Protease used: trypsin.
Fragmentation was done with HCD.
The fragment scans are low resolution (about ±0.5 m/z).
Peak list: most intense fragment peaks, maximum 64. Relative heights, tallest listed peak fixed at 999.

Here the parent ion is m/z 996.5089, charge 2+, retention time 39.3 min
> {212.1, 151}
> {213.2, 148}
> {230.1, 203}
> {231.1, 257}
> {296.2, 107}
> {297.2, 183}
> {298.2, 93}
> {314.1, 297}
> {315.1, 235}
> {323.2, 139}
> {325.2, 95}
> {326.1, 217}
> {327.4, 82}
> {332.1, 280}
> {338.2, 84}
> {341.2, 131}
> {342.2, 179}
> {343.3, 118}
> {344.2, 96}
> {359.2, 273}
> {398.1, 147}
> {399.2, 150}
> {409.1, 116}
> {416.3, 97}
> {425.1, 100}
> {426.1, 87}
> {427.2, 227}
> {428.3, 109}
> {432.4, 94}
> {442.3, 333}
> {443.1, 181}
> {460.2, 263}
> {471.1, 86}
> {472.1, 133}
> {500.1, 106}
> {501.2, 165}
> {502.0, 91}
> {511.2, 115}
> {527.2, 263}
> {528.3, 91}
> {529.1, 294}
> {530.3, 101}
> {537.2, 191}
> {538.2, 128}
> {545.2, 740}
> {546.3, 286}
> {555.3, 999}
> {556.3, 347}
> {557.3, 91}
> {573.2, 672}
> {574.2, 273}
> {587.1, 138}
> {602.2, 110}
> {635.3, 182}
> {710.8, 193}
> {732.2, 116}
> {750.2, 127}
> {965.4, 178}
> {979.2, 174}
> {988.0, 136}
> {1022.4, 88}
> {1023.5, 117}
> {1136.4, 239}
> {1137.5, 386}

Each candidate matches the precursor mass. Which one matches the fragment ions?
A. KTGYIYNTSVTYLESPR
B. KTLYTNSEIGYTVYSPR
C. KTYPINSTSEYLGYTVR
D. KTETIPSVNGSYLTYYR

Choice D, KTETIPSVNGSYLTYYR.

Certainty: very strong, 98%
Fragment ions:
- b2-H2O+, 212.1
- b2+, 230.1
- y2+, 338.2
- b3+, 359.2
- b4-H2O+, 442.3
- b4+, 460.2
- y3+, 501.2
- a5+, 545.2
- b5-H2O+, 555.3
- b5-H2O+ isotope, 556.3
- b5+, 573.2
- b5+ isotope, 574.2
- y4+, 602.2
- y7+, 965.4
- y8+, 1022.4
- y9+, 1136.4